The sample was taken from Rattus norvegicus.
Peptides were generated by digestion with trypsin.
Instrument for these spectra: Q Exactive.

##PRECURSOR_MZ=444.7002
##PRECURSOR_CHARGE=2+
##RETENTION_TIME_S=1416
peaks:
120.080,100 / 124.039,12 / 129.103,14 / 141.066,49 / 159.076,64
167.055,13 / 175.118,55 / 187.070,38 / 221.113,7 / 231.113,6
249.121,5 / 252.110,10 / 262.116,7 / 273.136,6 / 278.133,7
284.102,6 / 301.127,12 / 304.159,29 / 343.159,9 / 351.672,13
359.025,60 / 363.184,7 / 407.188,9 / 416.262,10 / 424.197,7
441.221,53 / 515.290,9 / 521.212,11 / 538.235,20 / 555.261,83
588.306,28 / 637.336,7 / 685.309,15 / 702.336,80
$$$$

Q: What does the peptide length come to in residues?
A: It has 7 residues.

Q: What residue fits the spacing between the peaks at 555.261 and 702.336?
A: They sit 147.075 apart, and that matches phenylalanine (F) (residue mass 147.068).

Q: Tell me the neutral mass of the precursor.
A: 887.386 Da, where the mass equals 2 times (m/z − 1.00728).

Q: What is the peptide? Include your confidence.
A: GEFNHER
How sure: confident, 99%

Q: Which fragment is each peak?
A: 120.080 = immonium F, 555.261 = y4, 702.336 = y5, 159.076 = a2, 175.118 = y1, 441.221 = y3, 187.070 = b2, 304.159 = y2, 538.235 = y4-NH3, 685.309 = y5-NH3, 351.672 = y5++, 252.110 = int. NH, 407.188 = y6-H2O++, 343.159 = y5-NH3++, 424.197 = y3-NH3, 262.116 = int. FN, 278.133 = y4++

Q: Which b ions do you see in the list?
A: b2.

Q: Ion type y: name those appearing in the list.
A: y1, y2, y3, y4 and y5.

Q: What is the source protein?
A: Sodium/potassium-transporting ATPase subunit beta-1 (Atp1b1, P07340), residues 137 to 143.